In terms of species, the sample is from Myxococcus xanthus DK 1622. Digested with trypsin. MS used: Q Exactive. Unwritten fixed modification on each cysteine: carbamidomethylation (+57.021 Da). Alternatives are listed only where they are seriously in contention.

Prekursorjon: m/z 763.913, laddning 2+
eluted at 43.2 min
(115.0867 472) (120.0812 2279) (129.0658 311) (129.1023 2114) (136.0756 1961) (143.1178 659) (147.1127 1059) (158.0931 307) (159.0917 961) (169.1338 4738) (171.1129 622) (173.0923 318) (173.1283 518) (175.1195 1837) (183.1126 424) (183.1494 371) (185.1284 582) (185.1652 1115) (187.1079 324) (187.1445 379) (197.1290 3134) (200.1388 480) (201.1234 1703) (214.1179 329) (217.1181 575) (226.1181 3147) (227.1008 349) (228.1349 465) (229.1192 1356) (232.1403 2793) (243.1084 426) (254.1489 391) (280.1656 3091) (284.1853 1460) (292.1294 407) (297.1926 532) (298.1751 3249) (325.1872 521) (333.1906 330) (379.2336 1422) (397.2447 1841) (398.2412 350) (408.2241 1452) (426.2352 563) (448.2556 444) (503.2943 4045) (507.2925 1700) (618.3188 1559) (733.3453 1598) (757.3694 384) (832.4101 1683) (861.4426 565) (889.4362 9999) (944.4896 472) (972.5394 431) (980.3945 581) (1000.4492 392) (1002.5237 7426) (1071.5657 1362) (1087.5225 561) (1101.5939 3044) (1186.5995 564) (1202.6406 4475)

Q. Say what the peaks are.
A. 175.1195 -> y1 +R | 232.1403 -> y2 +G | 333.1906 -> y3 +T | 503.2943 -> y5 +GL | 618.3188 -> y6 +D | 733.3453 -> y7 +D | 832.4101 -> y8 +V | 889.4362 -> y9 +G | 1002.5237 -> y10 +L | 1101.5939 -> y11 +V | 1202.6406 -> y12 +T | 129.0658 -> b2 +GA | 226.1181 -> b3 +P | 325.1872 -> b4 +V | 426.2352 -> b5 +T | 158.0931 -> y1-17 | 408.2241 -> b5-18 | 507.2925 -> b6-18 | 297.1926 -> a4 | 398.2412 -> a5 | 143.1178 -> internal-LG-28 | 169.1338 -> internal-PV-28 | 171.1129 -> internal-LG | 173.1283 -> internal-VT-28 | 183.1126 -> internal-VT-18 | 197.1290 -> internal-PV | 201.1234 -> internal-VT | 280.1656 -> internal-PVT-18 | 298.1751 -> internal-PVT | 397.2447 -> internal-PVTV

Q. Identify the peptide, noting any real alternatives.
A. GAPVTVLGVDDGLTGR
Confidence: 99%

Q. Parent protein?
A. Ser/Thr protein phosphatase family protein (MXAN_6972, Q1CWY6), residues 173 to 188.

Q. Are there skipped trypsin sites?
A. None.

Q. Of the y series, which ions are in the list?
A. y1, y2, y3, y5, y6, y7, y8, y9, y10, y11 and y12.